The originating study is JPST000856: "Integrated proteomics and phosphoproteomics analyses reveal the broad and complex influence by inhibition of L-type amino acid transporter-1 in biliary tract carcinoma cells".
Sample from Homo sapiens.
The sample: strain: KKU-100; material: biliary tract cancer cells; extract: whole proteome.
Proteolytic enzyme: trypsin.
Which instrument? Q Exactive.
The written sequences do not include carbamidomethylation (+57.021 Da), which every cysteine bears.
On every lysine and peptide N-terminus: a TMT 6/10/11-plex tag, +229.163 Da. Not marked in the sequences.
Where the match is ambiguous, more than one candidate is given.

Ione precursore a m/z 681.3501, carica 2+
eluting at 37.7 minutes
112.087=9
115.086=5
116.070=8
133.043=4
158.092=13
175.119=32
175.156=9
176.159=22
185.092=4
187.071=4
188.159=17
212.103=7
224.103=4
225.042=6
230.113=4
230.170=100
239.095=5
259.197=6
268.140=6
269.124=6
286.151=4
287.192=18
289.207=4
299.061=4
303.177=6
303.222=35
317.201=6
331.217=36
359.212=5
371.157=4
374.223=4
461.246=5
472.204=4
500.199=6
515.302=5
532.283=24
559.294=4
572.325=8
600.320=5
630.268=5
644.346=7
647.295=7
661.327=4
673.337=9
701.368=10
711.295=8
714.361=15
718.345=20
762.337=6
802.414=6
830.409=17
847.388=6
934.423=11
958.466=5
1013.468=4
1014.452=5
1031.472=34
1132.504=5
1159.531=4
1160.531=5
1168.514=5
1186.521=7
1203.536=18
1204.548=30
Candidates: {"TPSEGEAGTQR": "99%"}
Modified residues: only the fixed ones
Error: +5.2 ppm
Matched intensity: 59%
Backbone bonds with an ion: 10 of 10
Species: Homo sapiens
Neutral mass: 1360.686 Da
Matched peaks:
112.087: immonium R-NH3
158.092: y1-NH3
175.119: y1
212.103: AGT-H2O internal
230.113: AGT internal
230.170: cleaved tag
286.151: y2-NH3
303.177: y2
303.222: a1
331.217: b1
371.157: PSEG internal
461.246: y4
500.199: PSEGE internal
515.302: b3
532.283: y5
644.346: b4
661.327: y6
701.368: b5
718.345: y7
802.414: a6
830.409: b6
847.388: y8
934.423: y9
958.466: b8
1013.468: y10-H2O
1014.452: y10-NH3
1031.472: y10